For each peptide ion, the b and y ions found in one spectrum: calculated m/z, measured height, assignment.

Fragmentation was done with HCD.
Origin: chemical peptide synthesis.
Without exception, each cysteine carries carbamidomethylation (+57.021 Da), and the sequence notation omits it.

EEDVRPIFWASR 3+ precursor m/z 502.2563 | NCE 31
175.119  28 y1
259.092  2 b2
260.137  5 y4²⁺
262.151  22 y2
333.188  77 y3
333.672  5 y5²⁺
390.214  1 y6²⁺
438.740  7 y7²⁺
516.791  17 y8²⁺
519.267  100 y4
566.325  48 y9²⁺
623.838  48 y10²⁺
629.289  1 b5
665.825  1 b11²⁺
666.336  39 y5
688.359  12 y11²⁺
726.342  1 b6
779.420  4 y6
839.426  6 b7
876.473  7 y7
986.494  1 b8

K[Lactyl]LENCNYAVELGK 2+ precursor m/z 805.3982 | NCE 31
147.113  27 y1
204.134  56 y2
314.207  87 b2
317.218  57 y3
390.219  3 y7²⁺
443.250  94 b3
446.261  100 y4
497.719  28 b7²⁺
545.329  41 y5
557.293  2 b4
582.771  5 b9²⁺
732.345  1 b12²⁺
779.430  20 y7
893.473  21 y8
1293.578  2 b10

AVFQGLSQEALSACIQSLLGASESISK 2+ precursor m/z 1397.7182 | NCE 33
147.113  17 y1
171.113  20 b2
234.145  23 y2
434.261  47 y4
446.240  14 b4
503.261  17 b5
563.304  16 y5
650.336  66 y6
721.373  16 y7
778.394  100 y8
891.478  48 y9
960.479  18 b9
1004.562  24 y10
1091.594  44 y11
1219.653  31 y12
1332.737  15 y13
1492.768  24 y14
1563.805  22 y15
1650.837  45 y16

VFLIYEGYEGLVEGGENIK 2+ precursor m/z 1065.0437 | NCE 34
147.113  6 y1
247.144  100 b2
260.197  4 y2
360.228  49 b3
374.240  13 y3
473.312  4 b4
503.282  5 y4
560.304  6 y5
617.325  31 y6
746.368  26 y7
747.360  8 y14²⁺
845.436  22 y8
958.520  4 y9
985.503  6 b8
1015.542  19 y10
1144.584  9 y11
1307.648  10 y12
1364.669  18 y13
1493.712  11 y14
1656.775  16 y15
1769.859  3 y16

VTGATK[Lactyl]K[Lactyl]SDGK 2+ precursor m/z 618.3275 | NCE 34
147.113  10 y1
201.123  31 b2
204.134  22 y2
258.145  11 b3
319.161  7 y3
329.182  6 b4
406.193  28 y4
454.240  12 y7²⁺
489.759  4 y8²⁺
568.793  7 y10²⁺
606.309  45 y5
630.346  5 b6
806.425  28 y6
907.473  57 y7
978.510  14 y8
1035.532  100 y9
1136.579  27 y10

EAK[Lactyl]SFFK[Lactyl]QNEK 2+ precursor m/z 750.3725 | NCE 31
147.113  98 y1
201.087  18 b2
276.155  95 y2
318.155  3 b5²⁺
390.198  41 y3
391.690  1 b6²⁺
401.203  45 b3
488.235  6 b4
518.257  47 y4
612.798  2 b9²⁺
635.304  12 b5
718.373  78 y5
865.441  100 y6
982.488  44 b7
1012.510  31 y7
1099.542  81 y8
1110.547  2 b8
1299.658  15 y9

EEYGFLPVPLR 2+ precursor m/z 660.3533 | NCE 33
175.119  37 y1
259.092  19 b2
291.192  3 y5²⁺
347.734  2 y6²⁺
385.256  22 y3
484.324  3 y4
581.377  100 y5
694.461  23 y6
841.529  6 y7
898.551  17 y8
1061.614  7 y9

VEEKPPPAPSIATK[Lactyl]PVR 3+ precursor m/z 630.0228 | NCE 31
175.119  26 y1
186.124  1 y3²⁺
229.118  43 b2
286.182  5 y4²⁺
292.158  2 b5²⁺
336.706  8 y5²⁺
340.684  14 b6²⁺
358.161  16 b3
371.240  40 y3
372.224  12 y6²⁺
389.211  10 b7²⁺
424.729  13 b8²⁺
473.256  7 b9²⁺
486.256  8 b4
516.772  3 b10²⁺
520.809  34 y9²⁺
571.356  25 y4
583.309  5 b5
604.854  4 y11²⁺
653.380  21 y12²⁺
672.404  68 y5
680.361  13 b6
701.906  26 y13²⁺
743.441  100 y6
830.475  10 y15²⁺
848.451  72 b8
856.525  34 y7
857.475  4 b16²⁺
894.996  3 y16²⁺
943.557  38 y8
1032.536  8 b10
1040.610  24 y9
1145.620  5 b11
1208.700  4 y11
1305.753  1 y12
1317.705  1 b13

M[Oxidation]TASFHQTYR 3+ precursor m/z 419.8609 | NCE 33
175.119  77 y1
338.182  27 y2
352.677  82 y5²⁺
426.212  9 y6²⁺
439.230  49 y3
469.728  15 y7²⁺
505.246  23 y8²⁺
567.289  100 y4
704.347  65 y5
851.416  13 y6

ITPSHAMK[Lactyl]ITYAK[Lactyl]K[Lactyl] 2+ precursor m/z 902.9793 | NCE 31
110.071  16 imm. H
215.139  12 b2
219.134  59 y1
399.224  1 b4
419.250  100 y2
469.742  4 b8²⁺
490.287  18 y3
576.808  1 b10²⁺
607.320  7 b6
635.342  3 y9²⁺
653.350  8 y4
658.339  1 b11²⁺
693.858  1 b12²⁺
703.871  1 y10²⁺
738.360  10 b7
747.387  3 y11²⁺
754.398  7 y5
867.482  2 y6
938.476  26 b8
1051.560  14 b9
1152.608  7 b10
1315.672  4 b11
1386.709  16 b12
1493.767  1 y11
1586.825  1 b13

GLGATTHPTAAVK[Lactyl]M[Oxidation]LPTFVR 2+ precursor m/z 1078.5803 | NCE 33
171.113  13 b2
175.119  30 y1
228.134  30 b3
299.171  10 b4
400.219  7 b5
421.256  14 y3
501.267  9 b6
619.356  52 y5
638.326  89 b7
732.440  30 y6
879.476  15 y7
907.463  8 b10
978.500  16 b11
1077.569  18 b12
1249.697  12 y10
1421.782  12 y12
1518.835  100 y13
1655.894  10 y14

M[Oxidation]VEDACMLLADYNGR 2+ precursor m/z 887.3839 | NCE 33
175.119  82 y1
232.140  100 y2
247.111  56 b2
346.183  17 y3
376.154  26 b3
491.181  17 b4
509.247  75 y4
624.274  39 y5
695.311  48 y6
808.395  78 y7
921.479  55 y8
1052.519  49 y9

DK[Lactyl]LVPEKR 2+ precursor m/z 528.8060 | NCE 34
175.119  35 y1
303.214  2 y2
313.181  10 b5²⁺
316.150  31 b2
371.235  8 y6²⁺
429.234  2 b3
432.257  3 y3
529.309  74 y4
628.378  100 y5
741.462  87 y6